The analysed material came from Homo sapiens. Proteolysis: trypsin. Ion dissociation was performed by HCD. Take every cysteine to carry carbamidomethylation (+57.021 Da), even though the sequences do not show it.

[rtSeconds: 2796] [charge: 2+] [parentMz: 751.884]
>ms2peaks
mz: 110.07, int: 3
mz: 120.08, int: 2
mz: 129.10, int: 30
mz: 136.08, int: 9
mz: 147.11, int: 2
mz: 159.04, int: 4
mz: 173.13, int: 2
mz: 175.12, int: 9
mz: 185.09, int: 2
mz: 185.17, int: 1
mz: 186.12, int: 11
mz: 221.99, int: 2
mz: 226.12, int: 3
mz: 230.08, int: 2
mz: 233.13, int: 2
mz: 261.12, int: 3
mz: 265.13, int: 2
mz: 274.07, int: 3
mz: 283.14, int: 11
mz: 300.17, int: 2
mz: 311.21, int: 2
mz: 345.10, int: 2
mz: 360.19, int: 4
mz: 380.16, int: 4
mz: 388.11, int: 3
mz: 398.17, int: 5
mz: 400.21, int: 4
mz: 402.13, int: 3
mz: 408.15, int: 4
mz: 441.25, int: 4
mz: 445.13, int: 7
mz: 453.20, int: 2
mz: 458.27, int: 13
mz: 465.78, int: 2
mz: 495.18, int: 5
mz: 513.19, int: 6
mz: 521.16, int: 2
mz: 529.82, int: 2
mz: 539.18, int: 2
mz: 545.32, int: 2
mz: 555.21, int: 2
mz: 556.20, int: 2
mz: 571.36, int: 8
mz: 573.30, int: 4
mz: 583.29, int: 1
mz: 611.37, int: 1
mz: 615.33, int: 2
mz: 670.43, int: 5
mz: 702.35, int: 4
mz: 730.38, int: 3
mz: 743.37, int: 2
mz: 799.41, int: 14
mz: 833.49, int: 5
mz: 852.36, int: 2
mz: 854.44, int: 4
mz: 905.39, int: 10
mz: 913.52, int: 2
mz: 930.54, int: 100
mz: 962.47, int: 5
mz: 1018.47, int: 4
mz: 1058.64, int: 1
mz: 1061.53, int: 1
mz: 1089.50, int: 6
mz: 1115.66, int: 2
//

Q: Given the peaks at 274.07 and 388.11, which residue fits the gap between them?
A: The step is 114.04; asparagine (N) has residue mass 114.04 and matches it.

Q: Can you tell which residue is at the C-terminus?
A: R, that is, arginine.

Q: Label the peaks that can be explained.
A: 136.08 is Y immonium, 159.04 is b1, 175.12 is y1, 185.09 is int. PS, 186.12 is int. GK, 230.08 is int. DN, 233.13 is int. PY-CO, 261.12 is int. PY, 274.07 is b2, 300.17 is int. NGK, 360.19 is int. PYV, 388.11 is b3, 441.25 is y4-NH3, 445.13 is b4, 458.27 is y4, 465.78 is y8++, 529.82 is y9++, 555.21 is b5-H2O, 556.20 is b5-NH3, 571.36 is y5, 670.43 is y6, 743.37 is precursor-NH3++, 833.49 is y7, 913.52 is y8-NH3, 930.54 is y8, 1058.64 is y9, 1115.66 is y10

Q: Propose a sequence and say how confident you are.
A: [Carbamyl]-DDNGKPYVLPSVR, high

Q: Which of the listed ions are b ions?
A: b1, b2, b3 and b4.

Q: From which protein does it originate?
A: Aspartate aminotransferase, mitochondrial (GOT2, P00505), residues 69 to 81.